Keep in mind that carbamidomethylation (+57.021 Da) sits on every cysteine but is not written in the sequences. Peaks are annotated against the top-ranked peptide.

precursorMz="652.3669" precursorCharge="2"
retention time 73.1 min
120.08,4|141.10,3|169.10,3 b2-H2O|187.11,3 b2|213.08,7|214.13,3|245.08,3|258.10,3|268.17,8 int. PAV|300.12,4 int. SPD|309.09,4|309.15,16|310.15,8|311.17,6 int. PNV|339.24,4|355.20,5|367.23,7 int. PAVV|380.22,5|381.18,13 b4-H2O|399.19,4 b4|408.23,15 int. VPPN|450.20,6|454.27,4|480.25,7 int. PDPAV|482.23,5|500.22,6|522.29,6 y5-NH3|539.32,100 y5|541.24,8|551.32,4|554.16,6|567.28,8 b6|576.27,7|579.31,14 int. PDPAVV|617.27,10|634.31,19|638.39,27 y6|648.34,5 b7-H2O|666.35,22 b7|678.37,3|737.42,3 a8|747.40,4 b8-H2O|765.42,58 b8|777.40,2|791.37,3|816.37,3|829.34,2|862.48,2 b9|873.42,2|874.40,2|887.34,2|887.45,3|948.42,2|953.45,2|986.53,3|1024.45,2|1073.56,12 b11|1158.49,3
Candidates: {"VSPDPAVVPPNVL": "99%"}
Mods: none | Elemental formula: C60H98N14O18 | Calculated mass: 1302.7184 Da | Error: +0.7 ppm | Explained intensity: 66% | Cleavages seen: 7 of 12 | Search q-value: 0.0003 | Order taken from the database: V1-S2, P3-D4, P5-A6, P10-N11, V12-L13

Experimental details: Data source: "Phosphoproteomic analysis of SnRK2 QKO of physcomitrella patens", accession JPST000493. Experimental condition: organism: Physcomitrella patens. The enzyme used for digestion was trypsin. Note that the instrument was TripleTOF 5600.